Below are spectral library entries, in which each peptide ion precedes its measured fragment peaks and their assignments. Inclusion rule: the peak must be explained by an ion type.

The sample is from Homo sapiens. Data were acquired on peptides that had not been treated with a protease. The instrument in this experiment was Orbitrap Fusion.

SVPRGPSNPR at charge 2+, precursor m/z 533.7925
159.113	63	a2
175.119	11	y1
187.108	10	b2
255.146	25	y2-17
272.172	13	y2
570.301	15	y5
609.312	17	y6-18
627.323	75	y6
766.396	19	y7-17
767.415	18	a8
795.414	58	b8
863.452	228	y8-17
880.477	75	y8
1066.576	999	p
Conf.: 99%

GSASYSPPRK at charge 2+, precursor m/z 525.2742
129.102	420	y1-18
136.076	123	Imm-Y
145.061	78	b2
147.113	91	y1
198.088	181	b3-18
223.108	106	internal SY-28
251.103	73	internal SY
285.120	99	b4-18
351.214	75	internal PPR
480.294	97	y4-17
497.320	713	y4
584.353	999	y5
747.417	722	y6
834.446	736	y7
903.438	67	b9
905.487	142	y8
Conf.: 99%